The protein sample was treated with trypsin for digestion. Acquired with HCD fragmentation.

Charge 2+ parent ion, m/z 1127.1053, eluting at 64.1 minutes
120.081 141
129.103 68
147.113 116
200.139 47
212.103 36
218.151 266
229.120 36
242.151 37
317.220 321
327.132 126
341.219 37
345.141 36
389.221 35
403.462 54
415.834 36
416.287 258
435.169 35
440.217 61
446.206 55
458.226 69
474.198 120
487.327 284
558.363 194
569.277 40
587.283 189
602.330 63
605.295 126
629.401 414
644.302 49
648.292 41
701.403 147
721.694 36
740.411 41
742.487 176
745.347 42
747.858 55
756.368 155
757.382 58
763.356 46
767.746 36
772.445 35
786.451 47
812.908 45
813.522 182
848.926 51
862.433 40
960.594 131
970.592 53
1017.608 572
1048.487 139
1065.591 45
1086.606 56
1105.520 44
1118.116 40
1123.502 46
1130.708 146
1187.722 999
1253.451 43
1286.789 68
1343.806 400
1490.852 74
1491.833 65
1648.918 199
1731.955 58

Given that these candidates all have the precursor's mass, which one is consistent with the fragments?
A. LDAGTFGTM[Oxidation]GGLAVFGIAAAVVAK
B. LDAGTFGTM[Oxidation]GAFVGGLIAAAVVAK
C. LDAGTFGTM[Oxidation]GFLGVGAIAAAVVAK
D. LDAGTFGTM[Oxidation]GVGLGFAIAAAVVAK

D, peptide LDAGTFGTM[Oxidation]GVGLGFAIAAAVVAK.

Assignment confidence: almost certain
Peak labels: 120.081 imm(F) | 129.103 y1-H2O | 147.113 y1 | 200.139 y2-H2O | 218.151 y2 | 229.120 b2 | 242.151 internal AAV | 317.220 y3 | 341.219 internal AAVV | 345.141 internal DAGT | 389.221 internal LGFA | 416.287 y4 | 440.217 b5-H2O | 458.226 b5 | 487.327 y5 | 558.363 y6 | 587.283 b6-H2O | 605.295 b6 | 629.401 y7 | 644.302 b7-H2O | 742.487 y8 | 745.347 b8-H2O | 763.356 b8 | 813.522 y9 | 960.594 y10 | 1017.608 y11 | 1048.487 b11-H2O | 1118.116 precursor-H2O^2 | 1123.502 b12 | 1130.708 y12 | 1187.722 y13 | 1286.789 y14 | 1343.806 y15 | 1490.852 y16 | 1648.918 y18